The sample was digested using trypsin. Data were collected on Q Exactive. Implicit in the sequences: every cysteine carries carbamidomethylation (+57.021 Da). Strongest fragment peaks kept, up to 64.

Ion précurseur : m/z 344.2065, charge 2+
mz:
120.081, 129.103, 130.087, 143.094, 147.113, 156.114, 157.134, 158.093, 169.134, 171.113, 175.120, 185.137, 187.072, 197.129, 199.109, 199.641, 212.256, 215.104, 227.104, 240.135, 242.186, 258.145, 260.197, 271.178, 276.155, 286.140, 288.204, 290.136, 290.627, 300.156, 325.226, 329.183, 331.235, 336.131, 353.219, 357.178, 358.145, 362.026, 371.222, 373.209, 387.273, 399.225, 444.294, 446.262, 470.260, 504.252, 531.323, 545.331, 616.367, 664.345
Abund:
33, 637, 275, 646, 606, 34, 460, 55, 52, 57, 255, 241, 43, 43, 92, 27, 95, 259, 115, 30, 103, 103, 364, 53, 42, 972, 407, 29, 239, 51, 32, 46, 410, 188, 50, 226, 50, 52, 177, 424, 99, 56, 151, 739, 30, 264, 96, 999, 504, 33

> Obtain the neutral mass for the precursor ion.
From (m/z − 1.00728) × 2 we get 686.398 Da.

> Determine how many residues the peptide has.
Residue count: 7.

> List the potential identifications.
AAVDALK
Confidence: 99%

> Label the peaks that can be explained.
m/z 129.10: y1-H2O
m/z 130.09: y1-NH3
m/z 147.11: y1
m/z 242.19: y2-H2O
m/z 260.20: y2
m/z 286.14: AVD internal
m/z 300.16: DAL internal
m/z 329.18: a4
m/z 331.24: y3
m/z 357.18: b4
m/z 399.23: VDAL internal
m/z 446.26: y4
m/z 545.33: y5
m/z 616.37: y6

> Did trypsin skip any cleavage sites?
No missed cleavages.